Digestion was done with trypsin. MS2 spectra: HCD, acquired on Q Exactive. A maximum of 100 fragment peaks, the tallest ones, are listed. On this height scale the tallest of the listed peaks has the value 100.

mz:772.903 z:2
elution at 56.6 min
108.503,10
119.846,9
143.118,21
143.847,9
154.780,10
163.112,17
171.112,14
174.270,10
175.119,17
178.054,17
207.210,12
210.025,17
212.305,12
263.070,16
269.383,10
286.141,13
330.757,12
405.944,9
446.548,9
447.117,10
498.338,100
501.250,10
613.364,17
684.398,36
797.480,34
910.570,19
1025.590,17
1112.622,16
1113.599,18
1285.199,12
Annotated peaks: {"a2": 143.118, "b2": 171.112, "y1": 175.119, "DM[+15.9949] internal": 263.070, "b3": 286.141, "y4": 498.338, "y5": 613.364, "y6": 684.398, "y7": 797.480, "y8": 910.570, "y9": 1025.590, "y10": 1112.622}
Top candidate: GLDM[+15.9949]SDLLADPILR
Confidence: secure, 99%
Modified residues: oxidation on M4
Theoretical neutral mass: 1543.7916 Da
Matched intensity: 60%
Bonds covered: 10 of 13
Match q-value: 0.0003
Observed mass: 1543.791 Da
Order taken from the database: G1-L2, P11-L13